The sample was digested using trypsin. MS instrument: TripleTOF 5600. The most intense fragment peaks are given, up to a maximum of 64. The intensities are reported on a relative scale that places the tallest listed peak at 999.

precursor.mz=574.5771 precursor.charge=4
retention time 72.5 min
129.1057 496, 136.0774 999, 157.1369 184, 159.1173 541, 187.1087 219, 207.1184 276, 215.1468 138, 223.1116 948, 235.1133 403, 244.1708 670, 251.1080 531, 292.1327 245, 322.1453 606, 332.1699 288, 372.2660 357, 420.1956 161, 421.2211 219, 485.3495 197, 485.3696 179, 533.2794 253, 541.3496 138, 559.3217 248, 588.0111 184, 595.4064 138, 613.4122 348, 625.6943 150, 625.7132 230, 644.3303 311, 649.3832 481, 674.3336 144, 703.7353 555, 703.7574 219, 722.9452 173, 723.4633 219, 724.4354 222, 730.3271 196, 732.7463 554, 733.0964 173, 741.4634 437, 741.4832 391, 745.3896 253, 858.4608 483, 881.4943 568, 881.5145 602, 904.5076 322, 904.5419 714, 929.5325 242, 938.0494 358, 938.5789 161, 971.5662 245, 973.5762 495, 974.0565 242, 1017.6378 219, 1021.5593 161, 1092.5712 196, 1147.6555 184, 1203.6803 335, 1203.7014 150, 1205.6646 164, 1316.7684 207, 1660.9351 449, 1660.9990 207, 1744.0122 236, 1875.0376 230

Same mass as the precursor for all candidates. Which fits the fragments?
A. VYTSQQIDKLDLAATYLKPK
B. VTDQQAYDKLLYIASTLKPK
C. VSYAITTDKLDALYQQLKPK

C
b and y ions with a match: 3 for A, 3 for B and 15 for C.

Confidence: 99%
Matched peaks:
136.08  Imm-Y
159.12  a2
187.11  b2
244.17  y2
322.15  internal SYA
332.17  b3-H2O
372.27  y3
485.35  y4
533.28  internal LYQQ
588.01  y15+++
613.41  y5
625.69  y16+++
649.38  y17+++
703.74  y18+++
722.95  y12++
724.44  y6-NH3
732.75  y19+++
741.46  y6
881.49  y15++
904.54  y7
929.53  y16-NH3++
938.05  y16++
973.58  y17++
1017.64  y8
1203.68  y10
1316.77  y11
1660.94  y14
1744.01  y15-H2O
1875.04  y16